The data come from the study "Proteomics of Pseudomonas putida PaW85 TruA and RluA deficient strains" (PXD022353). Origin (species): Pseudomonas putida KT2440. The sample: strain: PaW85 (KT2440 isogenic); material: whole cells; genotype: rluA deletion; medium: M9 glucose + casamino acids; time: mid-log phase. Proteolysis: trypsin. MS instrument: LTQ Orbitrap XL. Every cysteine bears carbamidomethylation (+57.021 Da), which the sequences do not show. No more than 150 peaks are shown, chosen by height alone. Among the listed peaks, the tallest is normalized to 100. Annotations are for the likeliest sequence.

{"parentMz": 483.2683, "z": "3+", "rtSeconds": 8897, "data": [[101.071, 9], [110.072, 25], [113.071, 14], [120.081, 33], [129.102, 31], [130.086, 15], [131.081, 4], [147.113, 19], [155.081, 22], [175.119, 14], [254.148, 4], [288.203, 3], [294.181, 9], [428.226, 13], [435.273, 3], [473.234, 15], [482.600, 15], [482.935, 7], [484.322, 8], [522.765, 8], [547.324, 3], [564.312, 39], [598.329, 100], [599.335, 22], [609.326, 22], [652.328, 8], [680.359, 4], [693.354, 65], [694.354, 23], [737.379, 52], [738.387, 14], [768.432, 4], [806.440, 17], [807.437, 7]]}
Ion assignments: imm. F at 120.081; y1-H2O at 129.102; y1-NH3 at 130.086; y1 at 147.113; y2 at 294.181; b4 at 428.226; b6 at 598.329; b6 isotope at 599.335; y5 at 609.326; y6 at 680.359; y7 at 737.379; y7 isotope at 738.387; b8 at 768.432
Best candidate: ARAELGLGASDLFK - 0.99
PTMs: none | Elemental formula: C64H106N18O20 | Precursor error: -0.0 ppm | Intensity explained: 52% | Protein's organism: Pseudomonas putida | Order taken from the database: A1-E4, L5-G6, S10-L12